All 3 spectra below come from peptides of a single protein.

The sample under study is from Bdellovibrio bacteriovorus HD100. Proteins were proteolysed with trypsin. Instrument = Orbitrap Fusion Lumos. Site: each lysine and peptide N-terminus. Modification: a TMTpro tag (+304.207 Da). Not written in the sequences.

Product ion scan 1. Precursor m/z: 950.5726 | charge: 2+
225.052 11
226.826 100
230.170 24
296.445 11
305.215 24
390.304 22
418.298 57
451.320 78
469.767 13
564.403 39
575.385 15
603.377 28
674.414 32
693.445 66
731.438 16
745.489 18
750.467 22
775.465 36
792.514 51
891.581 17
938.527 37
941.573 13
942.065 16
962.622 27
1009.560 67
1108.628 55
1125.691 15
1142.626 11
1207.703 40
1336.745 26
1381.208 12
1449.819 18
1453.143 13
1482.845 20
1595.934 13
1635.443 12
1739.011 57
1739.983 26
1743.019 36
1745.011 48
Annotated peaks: 451.320 y1; 564.403 y2; 693.445 y3; 792.514 y4; 891.581 y5; 962.622 y6; 1125.691 y7; 1482.845 y11; 418.298 b1; 603.377 b3; 674.414 b4; 775.465 b5; 938.527 b6; 1009.560 b7; 1108.628 b8; 1207.703 b9; 1336.745 b10; 1449.819 b11; 390.304 a1; 575.385 a3; 941.573 p-H2O^2; 942.065 p-NH3^2; 305.215 cleaved tag
Ranking:
1. LGQATYAVVELK, probability 0.99

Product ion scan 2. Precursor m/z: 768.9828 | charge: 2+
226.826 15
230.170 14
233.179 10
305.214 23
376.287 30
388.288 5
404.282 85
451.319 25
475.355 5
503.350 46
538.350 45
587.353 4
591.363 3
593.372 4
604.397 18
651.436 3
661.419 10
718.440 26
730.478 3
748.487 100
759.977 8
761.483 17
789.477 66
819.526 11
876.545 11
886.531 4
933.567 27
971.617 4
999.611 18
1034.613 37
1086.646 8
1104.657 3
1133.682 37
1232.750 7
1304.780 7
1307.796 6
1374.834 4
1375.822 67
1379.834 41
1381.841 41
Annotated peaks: 451.319 y1; 538.350 y2; 651.436 y3; 748.487 y4; 819.526 y5; 876.545 y6; 933.567 y7; 1034.613 y8; 1133.682 y9; 404.282 b1; 503.350 b2; 604.397 b3; 661.419 b4; 718.440 b5; 789.477 b6; 886.531 b7; 999.611 b8; 1086.646 b9; 730.478 y4-H2O; 376.287 a1; 475.355 a2; 761.483 a6; 971.617 a8; 759.977 p-H2O^2; 305.214 cleaved tag
Ranking:
1. VVTGGAPISK, probability 0.99

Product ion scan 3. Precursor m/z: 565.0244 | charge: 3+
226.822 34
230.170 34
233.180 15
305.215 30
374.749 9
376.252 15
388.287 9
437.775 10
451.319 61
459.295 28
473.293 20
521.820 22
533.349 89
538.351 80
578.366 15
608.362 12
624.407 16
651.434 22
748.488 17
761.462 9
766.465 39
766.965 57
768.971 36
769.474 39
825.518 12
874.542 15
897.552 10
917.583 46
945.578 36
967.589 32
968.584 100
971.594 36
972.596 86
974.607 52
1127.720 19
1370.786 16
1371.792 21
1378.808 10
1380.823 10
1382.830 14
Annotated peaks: 451.319 y1; 538.351 y2; 651.434 y3; 748.488 y4; 374.749 y4^2; 874.542 b6; 437.775 b6^2; 945.578 b7; 473.293 b7^2; 521.820 b8^2; 578.366 b9^2; 608.362 y10-NH3^2; 917.583 a7; 305.215 cleaved tag
Ranking:
1. RVVTGGAPISK, probability 0.99

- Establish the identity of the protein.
  AMP-ligase (Bd3151, Q6MIK4).

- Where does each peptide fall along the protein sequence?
  RVVTGGAPISK (537-547), VVTGGAPISK (538-547), LGQATYAVVELK (730-741).

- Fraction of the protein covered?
  The peptides include 23 of the 805 residues of the protein (3%).